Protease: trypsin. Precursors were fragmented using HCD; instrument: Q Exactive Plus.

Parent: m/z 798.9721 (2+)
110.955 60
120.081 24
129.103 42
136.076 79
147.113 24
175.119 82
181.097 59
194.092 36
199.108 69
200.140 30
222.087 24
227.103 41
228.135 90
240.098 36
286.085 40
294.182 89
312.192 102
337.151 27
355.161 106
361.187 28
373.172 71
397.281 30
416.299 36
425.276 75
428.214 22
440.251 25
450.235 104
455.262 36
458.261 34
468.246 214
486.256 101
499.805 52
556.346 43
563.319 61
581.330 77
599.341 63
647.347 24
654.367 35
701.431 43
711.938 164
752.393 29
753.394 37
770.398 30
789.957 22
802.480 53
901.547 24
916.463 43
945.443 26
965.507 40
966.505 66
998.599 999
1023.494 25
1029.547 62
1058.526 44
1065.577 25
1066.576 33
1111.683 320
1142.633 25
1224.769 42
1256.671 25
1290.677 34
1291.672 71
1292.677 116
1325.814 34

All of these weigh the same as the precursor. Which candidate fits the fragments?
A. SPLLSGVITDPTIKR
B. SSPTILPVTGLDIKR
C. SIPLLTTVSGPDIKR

B, sequence SSPTILPVTGLDIKR. b and y ion matches: 2 for A, 15 for B and 2 for C.

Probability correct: 0.99
Fragment ions: y1 = 175.119, int(PT-H2O) = 181.097, int(PT) = 199.108, int(PTI-H2O) = 294.182, int(PTI) = 312.192, b4-H2O = 355.161, b4 = 373.172, y3 = 416.299, int(PTIL) = 425.276, a5 = 458.261, b5-H2O = 468.246, b5 = 486.256, y9++ = 499.805, y10++ = 556.346, b6-H2O = 581.330, b6 = 599.341, y6 = 701.431, y13++ = 711.938, y7 = 802.480, y8 = 901.547, y9 = 998.599, y10 = 1111.683, y11 = 1224.769, y12 = 1325.814